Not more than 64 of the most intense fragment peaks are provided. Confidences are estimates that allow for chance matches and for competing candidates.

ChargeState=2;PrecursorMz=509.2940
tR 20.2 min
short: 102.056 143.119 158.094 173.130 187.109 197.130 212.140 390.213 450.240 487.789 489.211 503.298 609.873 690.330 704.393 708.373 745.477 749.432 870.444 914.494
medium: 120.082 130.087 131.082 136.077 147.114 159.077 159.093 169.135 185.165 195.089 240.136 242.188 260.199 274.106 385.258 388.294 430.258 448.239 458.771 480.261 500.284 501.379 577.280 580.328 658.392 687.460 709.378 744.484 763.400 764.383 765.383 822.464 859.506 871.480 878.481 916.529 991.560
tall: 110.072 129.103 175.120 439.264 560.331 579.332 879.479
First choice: TGDGWLKIK
Conf.: firm, 99%
Molecular formula: C47H76N12O13
Matched intensity: 32%
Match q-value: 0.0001
From protein: Methionyl-tRNA formyltransferase (fmt, A0A8S0X0T5)
Location: 344-352
Organism: Acididesulfobacillus acetoxydans
Residues whose order the peaks leave open: none
Ion assignments:
mz,ion
129.10,y1-H2O
130.09,y1-NH3
131.08,a2
147.11,y1
159.08,b2
159.09,imm. W
242.19,y2-H2O
260.20,y2
274.11,b3
388.29,y3
430.26,y7++
458.77,y8++
500.28,precursor-H2O++
501.38,y4
687.46,y5
744.48,y6
859.51,y7
871.48,b8
916.53,y8

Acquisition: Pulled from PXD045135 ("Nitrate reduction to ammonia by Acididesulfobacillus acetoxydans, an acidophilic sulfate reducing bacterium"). Sample species: Acididesulfobacillus acetoxydans. Conditions of this sample: strain: DSM 29876; material: cells; medium: anoxic basal medium with glycerol and yeast extract; time: mid-exponential phase; treatment: sulfate as electron acceptor (20 mM sulfate). The digestion used trypsin. Run on Orbitrap Exploris 480, fragmented with HCD.